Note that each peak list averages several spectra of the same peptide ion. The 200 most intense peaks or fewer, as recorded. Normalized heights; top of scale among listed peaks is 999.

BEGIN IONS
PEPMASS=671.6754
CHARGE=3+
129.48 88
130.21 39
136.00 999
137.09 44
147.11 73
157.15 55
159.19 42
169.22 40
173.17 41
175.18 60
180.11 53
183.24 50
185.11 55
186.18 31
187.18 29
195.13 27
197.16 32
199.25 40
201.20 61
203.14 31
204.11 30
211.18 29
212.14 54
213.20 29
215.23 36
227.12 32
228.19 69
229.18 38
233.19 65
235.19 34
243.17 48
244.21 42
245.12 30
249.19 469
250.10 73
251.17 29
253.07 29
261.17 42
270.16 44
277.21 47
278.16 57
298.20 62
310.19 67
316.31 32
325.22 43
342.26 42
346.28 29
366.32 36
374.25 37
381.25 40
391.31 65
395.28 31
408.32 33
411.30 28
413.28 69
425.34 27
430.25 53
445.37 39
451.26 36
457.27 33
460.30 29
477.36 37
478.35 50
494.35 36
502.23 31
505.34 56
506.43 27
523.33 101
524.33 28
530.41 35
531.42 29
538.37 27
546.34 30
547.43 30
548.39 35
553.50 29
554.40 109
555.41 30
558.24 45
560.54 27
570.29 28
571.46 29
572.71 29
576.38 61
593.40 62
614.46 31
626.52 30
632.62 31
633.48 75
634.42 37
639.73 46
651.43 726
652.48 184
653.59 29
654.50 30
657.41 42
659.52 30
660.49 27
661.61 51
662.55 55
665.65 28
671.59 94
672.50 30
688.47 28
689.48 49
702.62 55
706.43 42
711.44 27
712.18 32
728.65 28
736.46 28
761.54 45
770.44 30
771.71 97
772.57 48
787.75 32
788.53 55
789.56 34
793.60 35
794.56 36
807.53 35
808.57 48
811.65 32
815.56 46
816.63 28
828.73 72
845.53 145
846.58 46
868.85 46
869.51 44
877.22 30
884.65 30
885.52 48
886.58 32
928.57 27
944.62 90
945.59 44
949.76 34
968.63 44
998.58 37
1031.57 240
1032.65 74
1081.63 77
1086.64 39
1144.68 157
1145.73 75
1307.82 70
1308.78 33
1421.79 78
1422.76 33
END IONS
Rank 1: YLNSIN(+0.98)YLSVGHPPFYK
Confidence: 0.90
Also possible: YLN(+0.98)SINYLSVGHPPFYK, probability 0.05
Same sequence; the site is what is uncertain.
Modified residues: deamidation on N6 | Theoretical neutral mass: 2012.0044 Da | Explained intensity: 43%
Peaks accounted for, assuming the first:
mz,ion
136.00,immonium Y
147.11,y_1
249.19,a_2
277.21,b_2
391.31,b_3
457.27,y_3
460.30,b_4-H2O
478.35,b_4
554.40,y_4
555.41,y_4 isotope
651.43,y_5
652.48,y_5 isotope
706.43,b_6
788.53,y_6
789.56,y_6 isotope
845.53,y_7
846.58,y_7 isotope
869.51,b_7
944.62,y_8
945.59,y_8 isotope
1031.57,y_9
1032.65,y_9 isotope
1144.68,y_10
1145.73,y_10 isotope
1307.82,y_11
1308.78,y_11 isotope

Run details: The specimen is from Zea mays. MS/MS fragmentation: HCD. Low-resolution MS/MS; allow 0.5 m/z on fragment masses.